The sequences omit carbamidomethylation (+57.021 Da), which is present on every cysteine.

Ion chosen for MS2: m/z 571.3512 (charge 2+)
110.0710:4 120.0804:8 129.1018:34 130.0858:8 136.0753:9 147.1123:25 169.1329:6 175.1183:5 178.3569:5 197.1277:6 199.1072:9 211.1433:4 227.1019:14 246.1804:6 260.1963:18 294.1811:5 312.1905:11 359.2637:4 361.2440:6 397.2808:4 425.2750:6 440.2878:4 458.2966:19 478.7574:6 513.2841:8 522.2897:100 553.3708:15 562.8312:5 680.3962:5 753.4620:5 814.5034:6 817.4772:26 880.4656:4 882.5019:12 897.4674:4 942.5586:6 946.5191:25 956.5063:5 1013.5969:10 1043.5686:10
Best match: KAQLQLAEIK [0.99]
Mods: none
Precursor error: +1.0 ppm
Explained intensity: 27%
Bond coverage: 6 of 9
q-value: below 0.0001
Matched peaks: 129.1018 y1-H2O, 130.0858 y1-NH3, 147.1123 y1, 260.1963 y2, 562.8312 prec-NH3++, 753.4620 b7, 814.5034 y7, 882.5019 b8, 942.5586 y8, 1013.5969 y9
Probably mixed in: VPEGTNSVLVK/2 at m/z 571.82, with 197.1277 b2, 246.1804 y2, 359.2637 y3, 817.4772 y8, 897.4674 b9, 946.5191 y9, 1043.5686 y10

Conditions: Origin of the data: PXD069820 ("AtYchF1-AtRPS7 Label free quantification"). The sample was obtained from Arabidopsis thaliana. Recorded for this sample: material: whole seedlings; time: 11 days old. The proteins were cleaved with trypsin. The measurements used Orbitrap Fusion Lumos as the mass spectrometer and HCD for fragmentation.